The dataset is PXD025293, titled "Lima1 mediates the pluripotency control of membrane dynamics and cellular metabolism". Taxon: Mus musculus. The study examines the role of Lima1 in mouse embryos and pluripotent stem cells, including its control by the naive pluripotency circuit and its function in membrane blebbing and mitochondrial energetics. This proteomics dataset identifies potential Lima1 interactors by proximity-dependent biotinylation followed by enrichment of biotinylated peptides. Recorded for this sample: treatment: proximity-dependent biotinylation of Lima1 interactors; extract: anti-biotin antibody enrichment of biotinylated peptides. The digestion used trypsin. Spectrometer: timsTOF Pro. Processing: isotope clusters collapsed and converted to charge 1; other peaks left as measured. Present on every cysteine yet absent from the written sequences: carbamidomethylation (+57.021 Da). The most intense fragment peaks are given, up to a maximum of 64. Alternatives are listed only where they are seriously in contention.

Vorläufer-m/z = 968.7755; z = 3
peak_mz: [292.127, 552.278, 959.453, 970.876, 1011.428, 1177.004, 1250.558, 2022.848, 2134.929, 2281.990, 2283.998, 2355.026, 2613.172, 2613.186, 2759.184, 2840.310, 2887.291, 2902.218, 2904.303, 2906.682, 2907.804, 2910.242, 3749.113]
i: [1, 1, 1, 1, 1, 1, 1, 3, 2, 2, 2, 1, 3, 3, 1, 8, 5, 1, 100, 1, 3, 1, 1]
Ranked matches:
  YQLFAFISHMGTSTM[Oxidation]CGHYVCHIK (prob. 45%)
  YQLFAFISHM[Oxidation]GTSTMCGHYVCHIK (prob. 40%)
Localization is not certain.
Organism: Mus musculus
Marked peaks (top candidate): 1011.428: y17^2, 2134.929: y18, 2281.990: y19, 1177.004: y20^2, 1250.558: y21^2, 2613.186: y22, 292.127: b2, 552.278: b4, 2904.303: precursor